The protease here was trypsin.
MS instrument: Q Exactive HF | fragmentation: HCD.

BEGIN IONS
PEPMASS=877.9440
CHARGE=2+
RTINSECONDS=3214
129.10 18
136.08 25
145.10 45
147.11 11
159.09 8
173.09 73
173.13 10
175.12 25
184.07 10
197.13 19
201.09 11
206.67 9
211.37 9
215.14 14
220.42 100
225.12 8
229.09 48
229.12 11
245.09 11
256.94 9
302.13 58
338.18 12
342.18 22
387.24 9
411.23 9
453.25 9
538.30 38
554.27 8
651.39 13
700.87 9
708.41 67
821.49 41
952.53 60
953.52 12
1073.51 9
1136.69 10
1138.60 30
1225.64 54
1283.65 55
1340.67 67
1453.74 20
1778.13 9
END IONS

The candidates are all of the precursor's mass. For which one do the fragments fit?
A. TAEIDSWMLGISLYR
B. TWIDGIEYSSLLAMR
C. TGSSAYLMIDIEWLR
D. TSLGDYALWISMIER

Answer A: TAEIDSWMLGISLYR. Matched ions (b and y): 13 for A, 1 for B, 1 for C and 2 for D.

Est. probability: 99%
What each peak is:
- 136.08: immonium Y
- 145.10: a2
- 159.09: immonium W
- 173.09: b2
- 175.12: y1
- 201.09: int(AE)
- 229.12: int(ID)
- 302.13: b3
- 338.18: y2
- 538.30: y4
- 651.39: y5
- 708.41: y6
- 821.49: y7
- 952.53: y8
- 1138.60: y9
- 1225.64: y10
- 1340.67: y11
- 1453.74: y12